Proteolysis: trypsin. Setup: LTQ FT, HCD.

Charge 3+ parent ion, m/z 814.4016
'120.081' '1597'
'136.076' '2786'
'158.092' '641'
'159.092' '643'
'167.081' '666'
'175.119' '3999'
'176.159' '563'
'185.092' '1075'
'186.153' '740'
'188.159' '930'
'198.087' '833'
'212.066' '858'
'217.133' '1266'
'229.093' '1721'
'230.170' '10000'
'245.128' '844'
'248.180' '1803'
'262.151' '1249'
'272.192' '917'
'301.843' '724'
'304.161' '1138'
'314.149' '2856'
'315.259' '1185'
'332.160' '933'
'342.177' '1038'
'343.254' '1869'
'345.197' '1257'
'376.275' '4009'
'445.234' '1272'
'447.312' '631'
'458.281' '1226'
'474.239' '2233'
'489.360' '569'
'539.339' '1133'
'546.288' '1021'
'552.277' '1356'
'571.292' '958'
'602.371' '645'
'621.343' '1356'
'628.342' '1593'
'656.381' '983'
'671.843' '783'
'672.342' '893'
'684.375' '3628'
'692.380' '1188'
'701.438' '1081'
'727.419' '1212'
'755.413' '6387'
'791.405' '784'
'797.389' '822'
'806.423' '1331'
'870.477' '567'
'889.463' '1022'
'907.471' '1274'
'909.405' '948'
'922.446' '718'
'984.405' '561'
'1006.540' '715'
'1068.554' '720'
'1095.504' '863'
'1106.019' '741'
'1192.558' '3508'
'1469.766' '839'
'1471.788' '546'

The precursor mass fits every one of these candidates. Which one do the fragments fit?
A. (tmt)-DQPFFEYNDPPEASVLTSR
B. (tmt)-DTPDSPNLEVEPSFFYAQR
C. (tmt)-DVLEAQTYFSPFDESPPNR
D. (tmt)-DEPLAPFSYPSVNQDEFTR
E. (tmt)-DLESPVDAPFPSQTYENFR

Answer: D

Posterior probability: 0.99
Annotated peaks: {"cleaved tag": 230.170, "b5": 755.413, "y1": 175.119, "b4": 684.375, "y10": 1192.558, "internal PFS-H2O": 314.149, "Y immonium": 136.076, "b2": 474.239, "F immonium": 120.081, "y4": 552.277, "b1": 345.197, "a5": 727.419, "internal VNQ": 342.177, "a4": 656.381, "b3": 571.292, "y7": 909.405, "internal PFS": 332.160, "y9": 1095.504, "b8-H2O": 1068.554, "y1-NH3": 158.092}